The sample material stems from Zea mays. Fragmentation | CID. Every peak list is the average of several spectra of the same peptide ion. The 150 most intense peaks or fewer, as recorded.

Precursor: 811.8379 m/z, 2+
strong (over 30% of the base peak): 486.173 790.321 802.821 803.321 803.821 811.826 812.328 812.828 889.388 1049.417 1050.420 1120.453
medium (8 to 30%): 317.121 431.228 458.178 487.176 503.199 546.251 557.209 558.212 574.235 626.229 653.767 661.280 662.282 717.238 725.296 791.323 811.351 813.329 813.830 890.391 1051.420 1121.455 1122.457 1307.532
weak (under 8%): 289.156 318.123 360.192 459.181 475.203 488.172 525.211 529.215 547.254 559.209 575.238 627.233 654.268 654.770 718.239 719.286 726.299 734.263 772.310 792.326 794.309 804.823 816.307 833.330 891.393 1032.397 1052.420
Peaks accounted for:
y2: 289.16
b3: 317.12
int MW: 318.12
y3: 360.19
y4: 431.23
a4: 475.20
b4-NH3: 486.17
b4-NH3 M+1: 487.18
b4-NH3 M+2: 488.17
b4: 503.20
y9++: 525.21
y5: 546.25
y5 M+1: 547.25
b5-NH3: 557.21
b5-NH3 M+1: 558.21
b5-NH3 M+2: 559.21
b5: 574.24
b5 M+1: 575.24
y11++: 653.77
y11++ M+1: 654.27
y11++ M+2: 654.77
y6: 661.28
y6 M+1: 662.28
b6-NH3: 717.24
b6-NH3 M+1: 718.24
y12++: 719.29
b6: 734.26
y7-H2O: 772.31
y7: 790.32
y7 M+1: 791.32
y7 M+2: 792.33
prec-H2O++: 802.82
prec-H2O++ M+1: 803.32
prec-H2O++ M+2: 803.82
prec++: 811.83
prec++ M+1: 812.33
prec++ M+2: 812.83
prec++ M+3: 813.33
b7-NH3: 816.31
b7: 833.33
y8: 889.39
y8 M+1: 890.39
y8 M+2: 891.39
y9-NH3: 1032.40
y9: 1049.42
y9 M+1: 1050.42
y9 M+2: 1051.42
y9 M+3: 1052.42
y10: 1120.45
y10 M+1: 1121.46
y10 M+2: 1122.46
Best match: QGMWAC[+57.0215]VEDDAANR
Reliability: 99%
Mods: carbamidomethylation on C6
Explained intensity: 92%
Backbone bonds with an ion: 11 of 13
Source protein: TRIBOA-glucoside O-methyltransferase BX7 (BX7, B1P123)
Location: 175-188
Order not shown by the fragments: Q1-G2, N13-R14